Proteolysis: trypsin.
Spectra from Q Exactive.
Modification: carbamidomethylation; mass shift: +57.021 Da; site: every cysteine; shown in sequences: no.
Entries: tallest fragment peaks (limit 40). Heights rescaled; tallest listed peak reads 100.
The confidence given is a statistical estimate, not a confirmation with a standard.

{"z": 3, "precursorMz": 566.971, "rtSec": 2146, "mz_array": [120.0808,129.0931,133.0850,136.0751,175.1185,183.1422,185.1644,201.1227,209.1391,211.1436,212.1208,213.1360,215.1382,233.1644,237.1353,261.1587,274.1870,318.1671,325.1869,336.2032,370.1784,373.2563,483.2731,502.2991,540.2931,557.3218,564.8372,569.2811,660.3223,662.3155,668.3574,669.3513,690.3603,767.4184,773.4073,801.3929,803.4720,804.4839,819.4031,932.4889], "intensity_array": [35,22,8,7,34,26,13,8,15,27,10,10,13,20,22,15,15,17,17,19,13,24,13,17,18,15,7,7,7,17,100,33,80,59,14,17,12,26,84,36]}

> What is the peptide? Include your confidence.
HVVFGQVLEGMEVVR (confidence 0.99)

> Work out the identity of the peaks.
175.12 y1+, 274.19 y2+, 373.26 y3+, 502.30 y4+, 690.36 y6+, 819.40 y7+, 932.49 y8+, 237.14 b2+, 336.20 b3+, 483.27 b4+, 540.29 b5+, 668.36 b6+, 767.42 b7+, 801.39 y7-H2O+, 209.14 a2+, 120.08 F immonium

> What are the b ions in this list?
b2, b3, b4, b5, b6 and b7.

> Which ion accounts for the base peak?
m/z 668.3574 is identified as b6+, representing the first 6 residues (HVVFGQ), charge 1+.

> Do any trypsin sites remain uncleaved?
Missed cleavages: none.